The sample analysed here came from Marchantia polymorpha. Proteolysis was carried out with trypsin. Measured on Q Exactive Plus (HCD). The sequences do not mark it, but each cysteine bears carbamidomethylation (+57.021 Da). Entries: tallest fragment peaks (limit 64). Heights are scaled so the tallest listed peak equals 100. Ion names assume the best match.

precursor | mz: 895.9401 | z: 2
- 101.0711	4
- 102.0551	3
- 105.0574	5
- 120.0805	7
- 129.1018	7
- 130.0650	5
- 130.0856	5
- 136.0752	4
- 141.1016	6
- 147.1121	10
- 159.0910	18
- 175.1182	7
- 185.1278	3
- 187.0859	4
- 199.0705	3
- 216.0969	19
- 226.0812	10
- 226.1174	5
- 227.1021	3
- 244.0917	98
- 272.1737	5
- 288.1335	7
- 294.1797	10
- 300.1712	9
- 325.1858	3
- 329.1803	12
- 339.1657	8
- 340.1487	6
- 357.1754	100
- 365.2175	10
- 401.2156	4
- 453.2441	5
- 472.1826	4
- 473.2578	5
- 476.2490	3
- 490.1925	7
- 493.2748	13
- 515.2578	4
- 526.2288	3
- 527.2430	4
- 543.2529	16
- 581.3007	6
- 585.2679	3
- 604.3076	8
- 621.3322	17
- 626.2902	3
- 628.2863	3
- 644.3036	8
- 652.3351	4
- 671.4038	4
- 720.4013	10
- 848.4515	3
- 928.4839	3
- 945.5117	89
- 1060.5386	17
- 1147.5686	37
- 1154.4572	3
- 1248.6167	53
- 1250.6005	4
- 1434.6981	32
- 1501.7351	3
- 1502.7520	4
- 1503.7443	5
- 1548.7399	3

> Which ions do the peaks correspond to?
y1 147.11
y2 294.18
y3 365.22
y4 493.27
y5 621.33
y6 720.40
y7 848.45
y8 945.51
y8^2+ 473.26
y9 1060.54
y10 1147.57
y11 1248.62
y12 1434.70
b2 244.09
b3 357.18
b4 543.25
b5 644.30
y1-H2O 129.10
y1-NH3 130.09
y4-NH3 476.25
y5-NH3 604.31
y8-NH3 928.48
b2-H2O 226.08
b3-H2O 339.17
b3-NH3 340.15
b4-NH3 526.23
b5-H2O 626.29
a2 216.10
a3 329.18
a4 515.26
int. PQ 226.12
int. LW-CO 272.17
int. WT 288.13
int. LW 300.17
int. PQV 325.19
int. LWT 401.22
int. PQVQ 453.24
int. WTSD 490.19
int. PQVQQ 581.30
int. PQVQQA 652.34
immonium Q 101.07
immonium E 102.06
immonium F 120.08
immonium W 159.09

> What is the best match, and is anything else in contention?
NELWTSDPQVQQAFK
Reliability: 0.99